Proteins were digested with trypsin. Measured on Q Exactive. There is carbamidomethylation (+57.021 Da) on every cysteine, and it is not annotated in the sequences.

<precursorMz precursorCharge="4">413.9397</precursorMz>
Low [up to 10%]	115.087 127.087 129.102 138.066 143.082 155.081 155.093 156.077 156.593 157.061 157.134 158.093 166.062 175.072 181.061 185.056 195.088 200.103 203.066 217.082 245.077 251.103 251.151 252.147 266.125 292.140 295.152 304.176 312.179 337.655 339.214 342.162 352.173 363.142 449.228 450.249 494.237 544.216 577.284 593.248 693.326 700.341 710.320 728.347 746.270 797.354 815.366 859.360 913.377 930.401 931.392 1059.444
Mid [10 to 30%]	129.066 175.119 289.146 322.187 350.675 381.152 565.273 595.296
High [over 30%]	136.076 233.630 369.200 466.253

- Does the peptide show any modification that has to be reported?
  No, nothing to report.

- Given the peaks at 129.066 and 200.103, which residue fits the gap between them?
  The residue matching the gap of 71.037 is alanine (A), residue mass 71.037.

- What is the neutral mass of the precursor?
  First m/z − 1.00728, then × 4: 1651.730 Da.

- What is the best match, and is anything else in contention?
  {"GAALHQDYSDEPGHR": 0.99}

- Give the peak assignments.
  466.25: y4
136.08: immonium Y
233.63: y4(2+)
369.20: y3
129.07: b2
175.12: y1
289.15: y5-H2O(2+)
322.19: int ALH
381.15: int HQD
595.30: y5
577.28: y5-H2O
312.18: y2
266.13: int HQ
710.32: y6
203.07: int SD
797.35: y7
449.23: y4-NH3
251.15: int LH
155.08: int PG
245.08: int DE
494.24: int LHQD
115.09: int AA-CO
450.25: b5
251.10: int YS
200.10: b3
195.09: int GH
292.14: int PGH
158.09: y1-NH3
156.59: y2(2+)
544.22: int HQDY
352.17: y3-NH3
127.09: int PG-CO
185.06: int SD-H2O
175.07: int SD-CO
593.25: y10-H2O(2+)
143.08: int AA
693.33: b7
295.15: y2-NH3
217.08: int DE-CO

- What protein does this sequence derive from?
  Lipoprotein (MXAN_0659, Q1DEJ6), residues 358 to 372.

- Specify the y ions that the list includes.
  y1, y2, y3, y4, y5, y6 and y7.

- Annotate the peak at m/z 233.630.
  Assignment for m/z 233.630: y4(2+), i.e. the last 4 residues (PGHR), charge 2+.

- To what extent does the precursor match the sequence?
  With a calculated m/z of 413.9408, the error comes to -2.5 ppm.